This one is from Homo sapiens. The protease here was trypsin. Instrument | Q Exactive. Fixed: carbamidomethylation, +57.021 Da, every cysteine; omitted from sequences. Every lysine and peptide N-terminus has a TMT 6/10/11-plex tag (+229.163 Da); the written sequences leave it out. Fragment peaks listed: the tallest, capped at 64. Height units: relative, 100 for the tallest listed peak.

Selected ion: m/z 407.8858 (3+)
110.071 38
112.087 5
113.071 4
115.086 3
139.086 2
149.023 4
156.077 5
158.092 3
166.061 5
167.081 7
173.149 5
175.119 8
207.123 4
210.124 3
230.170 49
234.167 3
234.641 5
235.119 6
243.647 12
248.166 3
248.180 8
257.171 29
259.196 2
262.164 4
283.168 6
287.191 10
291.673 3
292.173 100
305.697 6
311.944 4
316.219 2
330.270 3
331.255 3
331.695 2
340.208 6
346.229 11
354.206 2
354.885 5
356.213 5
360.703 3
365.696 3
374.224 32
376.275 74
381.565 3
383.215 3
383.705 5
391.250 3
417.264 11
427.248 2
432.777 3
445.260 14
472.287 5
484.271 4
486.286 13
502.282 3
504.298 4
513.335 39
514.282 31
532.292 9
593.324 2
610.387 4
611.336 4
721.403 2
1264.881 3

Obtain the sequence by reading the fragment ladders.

Precursor at m/z 407.8858 and 3+, hence neutral mass 1220.636 Da.

Stepping through the y ions from the C-terminus, beginning from water plus a proton (19.018):
y1 376.275: +357.257 = K(+229.16)
y2 513.335: +137.060 = H
y3 610.387: +97.052 = P
Whole peptide (MH+) minus the last y ion: 611.26 = an unresolved gap

b ions, from the N-terminus, starting at a proton (1.007):
b1 287.191: +286.184 = G with the terminal +229.16
b2 374.224: +87.033 = S
b3 445.260: +71.036 = A

From b 445.260, y 610.387 and the neutral mass: 167.00 = S(+79.97)

Matched to GSAS(ph)PHK, 1220.632 Da calc.

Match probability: 0.99
Assigned peaks: 110.071 immonium H, 207.123 int. PH-CO, 230.170 whole tag, 235.119 int. PH, 257.171 y2^2, 259.196 a1, 287.191 b1, 305.697 y3^2, 340.208 y4-H3PO4^2, 346.229 a2, 356.213 b2-H2O, 374.224 b2, 376.275 y1, 417.264 a3, 427.248 b3-H2O, 445.260 b3, 513.335 y2, 514.282 b4-H3PO4, 610.387 y3, 611.336 b5-H3PO4